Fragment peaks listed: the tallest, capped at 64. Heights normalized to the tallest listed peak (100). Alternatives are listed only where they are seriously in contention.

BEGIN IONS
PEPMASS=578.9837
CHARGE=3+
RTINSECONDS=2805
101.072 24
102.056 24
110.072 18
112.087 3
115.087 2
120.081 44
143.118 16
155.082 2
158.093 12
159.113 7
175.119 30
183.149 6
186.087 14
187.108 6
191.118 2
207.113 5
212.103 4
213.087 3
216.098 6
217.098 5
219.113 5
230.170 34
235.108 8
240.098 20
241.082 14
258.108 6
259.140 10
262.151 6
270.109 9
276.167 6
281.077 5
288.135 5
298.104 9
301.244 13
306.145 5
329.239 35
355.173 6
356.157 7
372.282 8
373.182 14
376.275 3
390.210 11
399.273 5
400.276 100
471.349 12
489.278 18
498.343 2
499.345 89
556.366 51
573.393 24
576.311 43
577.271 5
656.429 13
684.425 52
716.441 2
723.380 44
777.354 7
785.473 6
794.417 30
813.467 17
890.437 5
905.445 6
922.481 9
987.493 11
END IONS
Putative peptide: (tmt)-VAVGQEQAFSVNTR (99%)
Chemical formula: C72[13C]4H124N21[15N]O24 | Theoretical neutral mass: 1733.9263 Da | Precursor mass error: +1.7 ppm | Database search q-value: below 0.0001 | Organism: Mus musculus | Precursor neutral mass: 1733.929 Da
Ion assignments: 101.072 [imm. Q]; 102.056 [imm. E]; 112.087 [imm. R-NH3]; 120.081 [imm. F]; 158.093 [y(1)-NH3]; 159.113 [SV-CO internal]; 175.119 [y(1)]; 186.087 [GQ internal]; 187.108 [SV internal]; 191.118 [AF-CO internal]; 207.113 [FS-CO internal]; 216.098 [NT internal]; 217.098 [FS-H2O internal]; 219.113 [AF internal]; 230.170 [intact tag]; 235.108 [FS internal]; 240.098 [QE-H2O internal]; 258.108 [QE internal]; 259.140 [y(2)-NH3]; 276.167 [y(2)]; 288.135 [AFS-H2O internal]; 301.244 [a(1)]; 306.145 [AFS internal]; 329.239 [b(1)]; 372.282 [a(2)]; 373.182 [y(3)-NH3]; 390.210 [y(3)]; 400.276 [b(2)]; 471.349 [a(3)]; 489.278 [y(4)]; 499.345 [b(3)]; 556.366 [b(4)]; 576.311 [y(5)]; 656.429 [a(5)]; 684.425 [b(5)]; 723.380 [y(6)]; 785.473 [a(6)]; 794.417 [y(7)]; 813.467 [b(6)]; 905.445 [y(8)-NH3]; 922.481 [y(8)]

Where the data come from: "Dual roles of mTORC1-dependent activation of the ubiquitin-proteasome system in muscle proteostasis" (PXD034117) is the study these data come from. The sample is from Mus musculus. Experimental condition: material: skeletal muscle. Proteins were subjected to digestion with trypsin. Measurements were performed with Q Exactive HF as the instrument.